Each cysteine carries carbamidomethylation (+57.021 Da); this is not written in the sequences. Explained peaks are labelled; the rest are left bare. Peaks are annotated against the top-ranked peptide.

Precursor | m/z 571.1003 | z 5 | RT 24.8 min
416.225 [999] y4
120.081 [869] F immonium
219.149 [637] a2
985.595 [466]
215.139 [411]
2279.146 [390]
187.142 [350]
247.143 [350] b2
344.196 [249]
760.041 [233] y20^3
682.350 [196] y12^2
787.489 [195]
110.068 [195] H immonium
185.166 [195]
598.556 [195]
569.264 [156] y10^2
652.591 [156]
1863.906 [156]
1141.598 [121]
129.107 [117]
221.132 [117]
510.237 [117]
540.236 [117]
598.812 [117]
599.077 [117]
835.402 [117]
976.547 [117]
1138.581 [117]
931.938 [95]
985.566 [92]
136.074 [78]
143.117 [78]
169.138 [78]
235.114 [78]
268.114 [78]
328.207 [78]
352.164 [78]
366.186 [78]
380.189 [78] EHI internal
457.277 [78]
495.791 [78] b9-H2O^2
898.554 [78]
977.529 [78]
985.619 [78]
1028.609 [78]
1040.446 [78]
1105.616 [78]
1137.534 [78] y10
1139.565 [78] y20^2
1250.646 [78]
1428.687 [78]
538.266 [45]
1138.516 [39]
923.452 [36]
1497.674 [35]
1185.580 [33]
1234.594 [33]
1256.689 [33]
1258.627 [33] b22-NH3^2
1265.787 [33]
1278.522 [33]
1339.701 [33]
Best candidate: VFTLLPLHSVDEHILPDHEKDPGSR
Confidence: low
Alternatives: -
Precursor neutral mass: 2850.465 Da

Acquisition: Digestion of the proteins employed trypsin. Instrument used: TripleTOF 6600+.